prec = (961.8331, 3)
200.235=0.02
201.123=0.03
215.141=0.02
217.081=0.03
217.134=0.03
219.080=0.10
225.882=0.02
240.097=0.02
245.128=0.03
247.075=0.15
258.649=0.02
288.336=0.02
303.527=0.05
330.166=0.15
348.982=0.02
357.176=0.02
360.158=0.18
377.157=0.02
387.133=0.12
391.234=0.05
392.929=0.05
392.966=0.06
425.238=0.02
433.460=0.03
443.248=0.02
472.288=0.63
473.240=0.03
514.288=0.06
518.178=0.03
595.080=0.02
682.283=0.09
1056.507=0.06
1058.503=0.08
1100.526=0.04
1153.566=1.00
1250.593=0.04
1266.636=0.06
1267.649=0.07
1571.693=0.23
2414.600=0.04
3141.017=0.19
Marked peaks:
* 472.288 = y4
* 1056.507 = y9
* 1153.566 = y10 +P
* 1266.636 = y11 +L
* 217.081 = b2 +TD
* 330.166 = b3 +L
* 443.248 = b4 +L
* 514.288 = b5 +A
* 425.238 = b4-H2O
* 201.123 = internal-LS
* 357.176 = internal-AGLD
* 682.283 = internal-PPGEWD
* 1267.649 = y11 13C
Peptide matches:
1. TDLLAGLDEFLSAATVLPPGEWDPSIR: 0.90
Modifications: none | Formula: C131H203N31O42 | Calculated mass: 2882.4702 Da | Mass error: +2.5 ppm | Intensity explained: 57% | Bonds covered: 8 of 26 | Species: Schistosoma mansoni

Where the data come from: Sample origin: Schistosoma mansoni. Experimental condition: material: esophageal fragment; time: adult, 45 days after mouse infection. The digest was prepared with trypsin.